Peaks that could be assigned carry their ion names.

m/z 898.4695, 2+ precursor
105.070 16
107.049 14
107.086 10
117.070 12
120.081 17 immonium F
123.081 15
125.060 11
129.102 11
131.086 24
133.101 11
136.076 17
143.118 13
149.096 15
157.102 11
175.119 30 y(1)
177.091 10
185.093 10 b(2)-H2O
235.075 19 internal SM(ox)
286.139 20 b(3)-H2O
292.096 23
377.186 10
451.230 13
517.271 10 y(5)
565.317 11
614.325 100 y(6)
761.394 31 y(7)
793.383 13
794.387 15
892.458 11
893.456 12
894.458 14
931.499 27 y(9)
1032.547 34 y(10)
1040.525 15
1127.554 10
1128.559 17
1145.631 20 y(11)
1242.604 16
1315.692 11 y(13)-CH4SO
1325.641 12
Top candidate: TTTLSM(ox)LTGLFPPTSGR - probable, 90%
Elemental formula: C78H130N20O26S | Intensity explained: 46% | Cleavages seen: 7 of 16 | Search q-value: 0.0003 | From protein: Phospholipid-transporting ATPase ABCA3 (ABCA3, Q99758) | Species: Homo sapiens

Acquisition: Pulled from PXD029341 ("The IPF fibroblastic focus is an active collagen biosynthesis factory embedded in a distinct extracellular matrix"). Origin (species): Homo sapiens. Laser capture microdissection coupled proteomics of lung tissue regions from idiopathic pulmonary fibrosis (IPF) specimens: fibroblastic focus, mature scar and adjacent alveoli, compared with alveoli from non-fibrotic controls. The study asks how protein composition differs between these spatial regions. Sample details: material: lung tissue, laser capture microdissected; clinical group: non-fibrotic control. Cleaved with trypsin. MS2 spectra: HCD, acquired on Q Exactive HF.